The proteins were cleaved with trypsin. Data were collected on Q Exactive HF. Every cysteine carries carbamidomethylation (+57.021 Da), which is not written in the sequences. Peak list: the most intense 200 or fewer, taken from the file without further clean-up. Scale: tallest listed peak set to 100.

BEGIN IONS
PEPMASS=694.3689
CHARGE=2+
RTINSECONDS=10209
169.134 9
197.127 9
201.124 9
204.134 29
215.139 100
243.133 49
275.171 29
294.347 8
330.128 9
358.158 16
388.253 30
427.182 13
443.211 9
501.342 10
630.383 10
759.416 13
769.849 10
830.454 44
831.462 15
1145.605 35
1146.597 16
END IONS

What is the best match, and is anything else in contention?
LEDSLAEEILAGK [99%]

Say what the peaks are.
| m/z | ion |
|---|---|
| 201.124 | internal SL |
| 204.134 | y2 |
| 215.139 | a2 |
| 243.133 | b2 |
| 275.171 | y3 |
| 330.128 | internal AEE |
| 358.158 | b3 |
| 388.253 | y4 |
| 427.182 | b4-H2O |
| 443.211 | internal LAEE |
| 501.342 | y5 |
| 630.383 | y6 |
| 759.416 | y7 |
| 830.454 | y8 |
| 831.462 | y8 isotope |
| 1145.605 | y11 |

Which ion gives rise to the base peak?
It is a2 at m/z 215.139: the first 2 residues (LE), charge 1+, minus CO.

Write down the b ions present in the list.
b2 and b3.

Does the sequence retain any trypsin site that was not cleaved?
Zero.